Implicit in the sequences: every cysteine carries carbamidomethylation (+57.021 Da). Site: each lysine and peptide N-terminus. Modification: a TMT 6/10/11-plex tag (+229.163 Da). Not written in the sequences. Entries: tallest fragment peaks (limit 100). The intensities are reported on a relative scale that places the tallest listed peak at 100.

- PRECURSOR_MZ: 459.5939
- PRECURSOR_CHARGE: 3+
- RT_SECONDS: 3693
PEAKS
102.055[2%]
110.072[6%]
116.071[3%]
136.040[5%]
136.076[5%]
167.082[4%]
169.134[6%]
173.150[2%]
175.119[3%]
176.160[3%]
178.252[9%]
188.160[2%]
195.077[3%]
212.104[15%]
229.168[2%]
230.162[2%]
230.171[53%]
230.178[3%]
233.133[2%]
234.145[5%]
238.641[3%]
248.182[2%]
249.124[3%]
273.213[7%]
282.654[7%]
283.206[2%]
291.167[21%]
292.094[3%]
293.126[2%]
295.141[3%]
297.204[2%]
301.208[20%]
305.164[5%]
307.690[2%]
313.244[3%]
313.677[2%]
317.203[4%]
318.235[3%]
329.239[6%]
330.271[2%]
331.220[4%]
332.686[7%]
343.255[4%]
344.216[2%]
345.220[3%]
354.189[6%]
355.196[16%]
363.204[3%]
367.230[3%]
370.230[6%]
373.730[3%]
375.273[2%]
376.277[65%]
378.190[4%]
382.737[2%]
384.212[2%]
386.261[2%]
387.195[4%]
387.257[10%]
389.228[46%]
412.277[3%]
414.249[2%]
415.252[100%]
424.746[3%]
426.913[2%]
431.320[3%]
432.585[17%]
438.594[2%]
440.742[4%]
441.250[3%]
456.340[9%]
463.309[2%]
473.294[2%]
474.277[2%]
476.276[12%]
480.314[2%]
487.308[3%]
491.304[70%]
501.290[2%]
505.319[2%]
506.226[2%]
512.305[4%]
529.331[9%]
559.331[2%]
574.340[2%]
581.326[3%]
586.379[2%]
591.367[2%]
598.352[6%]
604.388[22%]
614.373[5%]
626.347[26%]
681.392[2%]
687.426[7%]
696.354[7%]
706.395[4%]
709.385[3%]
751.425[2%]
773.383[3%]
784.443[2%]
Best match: ANPNM(ox)LDK
ID confidence: 0.99
Also possible: nothing close
Chemical formula: C53[13C]8H103N13[15N]2O18S | Monoisotopic mass: 1375.7535 Da | Precursor error: +4.6 ppm | Cleavages seen: 7 of 7 | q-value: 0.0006 | Organism: Desulfitobacterium hafniense | Measured neutral mass: 1375.760 Da
Ions assigned:
415.252	b2+
491.304	y2+
376.277	y1+
230.171	cleaved tag
626.347	b4+
604.388	y3+
301.208	b1+
212.104	internal NP
387.257	a2+
687.426	y4-CH4SO+
273.213	a1+
598.352	a4+
512.305	b3+
773.383	b5+
709.385	b5-CH4SO+
473.294	y2-H2O+
474.277	y2-NH3+
751.425	y4+
586.379	y3-H2O+

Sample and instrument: Source species: Desulfitobacterium hafniense DCB-2. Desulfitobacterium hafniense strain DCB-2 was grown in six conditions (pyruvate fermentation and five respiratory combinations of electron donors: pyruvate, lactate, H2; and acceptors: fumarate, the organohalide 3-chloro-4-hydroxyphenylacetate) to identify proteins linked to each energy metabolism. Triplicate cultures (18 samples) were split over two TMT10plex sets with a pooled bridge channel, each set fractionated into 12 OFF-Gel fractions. Experimental condition: strain: DCB-2; material: cells; extract: OFF-Gel peptide fraction; fraction: 03. Peptides were generated by digestion with trypsin. How were the spectra acquired? On Orbitrap Fusion Lumos, using HCD.